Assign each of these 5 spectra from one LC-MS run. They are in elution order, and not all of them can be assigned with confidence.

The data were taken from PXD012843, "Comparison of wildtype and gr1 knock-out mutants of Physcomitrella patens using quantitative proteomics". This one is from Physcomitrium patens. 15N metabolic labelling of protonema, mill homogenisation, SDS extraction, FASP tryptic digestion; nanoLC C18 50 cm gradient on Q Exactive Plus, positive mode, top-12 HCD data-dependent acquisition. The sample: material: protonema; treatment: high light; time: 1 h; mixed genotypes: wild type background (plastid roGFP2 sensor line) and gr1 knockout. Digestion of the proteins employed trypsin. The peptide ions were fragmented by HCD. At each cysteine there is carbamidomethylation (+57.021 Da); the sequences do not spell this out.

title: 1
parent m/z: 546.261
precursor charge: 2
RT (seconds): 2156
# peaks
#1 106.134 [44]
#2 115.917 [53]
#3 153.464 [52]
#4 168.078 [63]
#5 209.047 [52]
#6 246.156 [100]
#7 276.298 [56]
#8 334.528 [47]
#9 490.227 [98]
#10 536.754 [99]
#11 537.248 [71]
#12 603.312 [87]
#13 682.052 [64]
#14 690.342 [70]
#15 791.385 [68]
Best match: QGNTSLDEAR isolated at M+1
P(correct): 98%
Could also be: n/a
Intensity explained: 64%; From protein: Malic enzyme (PHYPA_010488, A0A2K1KC11)
Fragment matches:
| m/z | ion |
|---|---|
| 168.078 | b2-H2O |
| 246.156 | y2 |
| 490.227 | y4 |
| 536.754 | prec-H2O²⁺ |
| 537.248 | prec-NH3²⁺ |
| 603.312 | y5 |
| 690.342 | y6 |
| 791.385 | y7 |

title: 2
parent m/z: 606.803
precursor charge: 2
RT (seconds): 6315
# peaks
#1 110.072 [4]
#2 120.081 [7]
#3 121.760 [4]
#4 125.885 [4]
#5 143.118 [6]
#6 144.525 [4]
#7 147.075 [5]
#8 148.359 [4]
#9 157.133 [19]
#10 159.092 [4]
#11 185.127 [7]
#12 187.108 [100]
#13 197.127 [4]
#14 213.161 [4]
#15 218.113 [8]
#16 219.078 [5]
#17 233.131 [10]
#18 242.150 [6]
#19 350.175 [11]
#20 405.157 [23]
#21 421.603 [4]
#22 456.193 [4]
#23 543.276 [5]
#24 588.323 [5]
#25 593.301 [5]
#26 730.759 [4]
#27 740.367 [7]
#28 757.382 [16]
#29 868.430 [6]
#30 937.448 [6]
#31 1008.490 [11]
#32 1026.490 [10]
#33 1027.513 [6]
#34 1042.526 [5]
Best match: AIGVDHFGASAPA
P(correct): 99%
Could also be: n/a
Intensity explained: 56%; Cleavage: one end was not made by the enzyme
Fragment matches:
| m/z | ion |
|---|---|
| 110.072 | imm H |
| 120.081 | imm F |
| 157.133 | a2 |
| 185.127 | b2 |
| 187.108 | y2 |
| 242.150 | b3 |
| 593.301 | b6 |
| 740.367 | b7 |
| 868.430 | b9 |
| 937.448 | b10-H2O |
| 1008.490 | b11-H2O |
| 1026.490 | b11 |

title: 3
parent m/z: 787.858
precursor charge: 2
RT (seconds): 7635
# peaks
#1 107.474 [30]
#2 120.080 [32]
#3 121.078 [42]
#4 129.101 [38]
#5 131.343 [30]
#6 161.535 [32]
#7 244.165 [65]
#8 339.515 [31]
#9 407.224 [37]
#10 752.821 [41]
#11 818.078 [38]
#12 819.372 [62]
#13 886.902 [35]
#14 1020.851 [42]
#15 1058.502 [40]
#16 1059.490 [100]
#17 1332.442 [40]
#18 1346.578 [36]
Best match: M[Oxidation]GPDVWNSTYYPK isolated at M+1
P(correct): 80%
Could also be: n/a
Fragment matches:
| m/z | ion |
|---|---|
| 129.101 | y1-H2O |
| 244.165 | y2 |
| 407.224 | y3 |
| 1058.502 | y8 |

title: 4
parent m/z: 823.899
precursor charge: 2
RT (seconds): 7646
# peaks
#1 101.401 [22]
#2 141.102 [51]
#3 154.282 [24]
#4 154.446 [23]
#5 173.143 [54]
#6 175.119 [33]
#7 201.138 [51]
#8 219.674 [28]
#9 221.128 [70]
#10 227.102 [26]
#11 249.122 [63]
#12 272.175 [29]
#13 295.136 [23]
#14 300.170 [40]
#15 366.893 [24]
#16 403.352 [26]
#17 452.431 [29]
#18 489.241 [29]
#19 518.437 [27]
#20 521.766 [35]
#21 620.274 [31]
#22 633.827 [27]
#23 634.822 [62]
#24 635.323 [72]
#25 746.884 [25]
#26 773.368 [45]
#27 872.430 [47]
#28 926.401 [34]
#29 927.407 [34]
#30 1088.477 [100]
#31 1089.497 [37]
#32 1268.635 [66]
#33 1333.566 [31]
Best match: TFEPEAVVHFGEQR isolated at M+1
P(correct): 90%
Could also be: n/a
Intensity explained: 37%; From protein: NAD-dependent epimerase/dehydratase domain-containing protein (LOC112287615, A0A2K1JYE5)
Fragment matches:
| m/z | ion |
|---|---|
| 175.119 | y1 |
| 221.128 | a2 |
| 249.122 | b2 |
| 489.241 | y4 |
| 634.822 | y11²⁺ |
| 635.323 | y11²⁺ iso1 |
| 773.368 | y6 |
| 872.430 | y7 |
| 1268.635 | y11 |

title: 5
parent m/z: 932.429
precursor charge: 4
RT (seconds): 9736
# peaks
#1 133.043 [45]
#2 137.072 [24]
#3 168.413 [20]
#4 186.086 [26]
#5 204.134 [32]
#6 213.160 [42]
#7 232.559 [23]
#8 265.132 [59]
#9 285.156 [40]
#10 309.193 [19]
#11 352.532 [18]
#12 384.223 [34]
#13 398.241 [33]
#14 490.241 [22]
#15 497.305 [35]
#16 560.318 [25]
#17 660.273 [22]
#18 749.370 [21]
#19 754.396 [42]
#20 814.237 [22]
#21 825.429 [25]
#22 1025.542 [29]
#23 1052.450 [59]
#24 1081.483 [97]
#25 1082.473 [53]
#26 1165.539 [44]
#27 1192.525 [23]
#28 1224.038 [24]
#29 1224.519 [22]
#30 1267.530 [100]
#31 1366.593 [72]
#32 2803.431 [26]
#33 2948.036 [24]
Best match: IVDHYTYCILGDGCNM[Oxidation]EGISNEAASLAGHWGLGK isolated at M+2
P(correct): 85%
Could also be: n/a
Intensity explained: 32%
Fragment matches:
| m/z | ion |
|---|---|
| 133.043 | imm C(cam) |
| 204.134 | y2 |
| 213.160 | b2 |
| 560.318 | y5 |
| 749.370 | y15²⁺ |
| 754.396 | y7 |
| 825.429 | y8 |
| 1025.542 | y10 |
| 1052.450 | b8 |
| 1165.539 | b9 |
| 1224.038 | y24²⁺ |